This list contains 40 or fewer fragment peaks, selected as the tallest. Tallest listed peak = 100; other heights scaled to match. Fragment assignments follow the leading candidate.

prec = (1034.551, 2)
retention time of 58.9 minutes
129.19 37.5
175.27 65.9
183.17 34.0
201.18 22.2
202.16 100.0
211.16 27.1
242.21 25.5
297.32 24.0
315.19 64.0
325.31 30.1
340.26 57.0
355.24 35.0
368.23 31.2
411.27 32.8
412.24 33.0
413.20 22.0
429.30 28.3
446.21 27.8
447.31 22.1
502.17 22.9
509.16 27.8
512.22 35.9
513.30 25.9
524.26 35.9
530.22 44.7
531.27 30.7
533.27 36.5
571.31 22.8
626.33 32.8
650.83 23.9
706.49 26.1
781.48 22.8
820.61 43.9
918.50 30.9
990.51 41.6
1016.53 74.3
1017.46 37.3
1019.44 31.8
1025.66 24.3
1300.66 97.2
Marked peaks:
202.16: b2+
1300.66: y11+
175.27: y1+
315.19: b3+
820.61: y14++
524.26: y4+
412.24: b4-NH3+
411.27: y3+
1019.44: y8+
918.50: y7+
429.30: b4+
509.16: b5-NH3+
706.49: y12-H2O++
1025.66: precursor-H2O++
297.32: b3-H2O+
650.83: y11++
781.48: y6+
Likeliest peptide: SNLNPIEPALTHQELHVR (99%)
PTMs: none
Molecular formula: C90H146N28O28
Share of listed intensity explained: 48%
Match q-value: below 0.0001
Measured neutral mass: 2067.087 Da
Order not fixed by the main ion series: S1-N2, P5-E7, P8-L10, Q13-E14, H16-V17

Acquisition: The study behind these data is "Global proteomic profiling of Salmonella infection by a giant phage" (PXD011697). The sample was prepared from Salmonella phage SPN3US. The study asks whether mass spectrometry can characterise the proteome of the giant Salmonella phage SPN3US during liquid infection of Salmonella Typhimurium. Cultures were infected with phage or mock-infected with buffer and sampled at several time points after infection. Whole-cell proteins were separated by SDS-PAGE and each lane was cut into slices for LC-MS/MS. The protein sample was treated with trypsin for digestion. Tandem mass spectra were obtained on Orbitrap Fusion Lumos. MS2 resolution: low (0.5 m/z tolerance).